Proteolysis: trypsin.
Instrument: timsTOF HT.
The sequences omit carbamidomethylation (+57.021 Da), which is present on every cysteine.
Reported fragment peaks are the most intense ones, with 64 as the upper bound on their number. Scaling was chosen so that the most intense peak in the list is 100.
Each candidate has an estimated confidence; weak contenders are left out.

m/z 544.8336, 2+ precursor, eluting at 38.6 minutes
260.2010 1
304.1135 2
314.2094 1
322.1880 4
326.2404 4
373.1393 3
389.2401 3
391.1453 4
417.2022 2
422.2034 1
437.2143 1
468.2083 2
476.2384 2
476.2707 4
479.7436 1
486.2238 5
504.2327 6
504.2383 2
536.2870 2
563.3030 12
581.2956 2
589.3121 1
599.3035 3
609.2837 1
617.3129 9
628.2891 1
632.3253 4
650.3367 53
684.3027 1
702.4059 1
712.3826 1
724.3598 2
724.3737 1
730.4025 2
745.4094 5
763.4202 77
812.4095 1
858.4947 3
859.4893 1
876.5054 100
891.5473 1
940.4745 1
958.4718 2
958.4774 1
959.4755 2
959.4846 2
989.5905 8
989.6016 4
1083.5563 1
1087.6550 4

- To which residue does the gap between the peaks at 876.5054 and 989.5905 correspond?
  Subtraction gives 113.0851, which matches the residue mass of leucine or isoleucine (L/I) (113.0841).

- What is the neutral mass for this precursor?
  Neutral mass: 1087.653 Da; formula: (m/z − 1.00728) × 2.

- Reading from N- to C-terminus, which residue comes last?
  K, that is, lysine.

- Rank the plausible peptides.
  - VIILSSSELK (99%)

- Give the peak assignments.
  {"SSE internal": 304.1135, "ILS internal": 314.2094, "b3": 326.2404, "y3": 389.2401, "SSSE internal": 391.1453, "y4": 476.2707, "y5": 563.3030, "y6-H2O": 632.3253, "y6": 650.3367, "y7-H2O": 745.4094, "y7": 763.4202, "y8-H2O": 858.4947, "y8": 876.5054, "y9": 989.5905}

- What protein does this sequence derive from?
  Lipocalin-like domain-containing protein (D1632_09260, A0A3M7LE70), residues 119 to 128 (not unique: other genes encoding it, 1).

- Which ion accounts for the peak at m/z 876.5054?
  The m/z 876.5054 peak is y8, meaning the last 8 residues (ILSSSELK), charge 1+.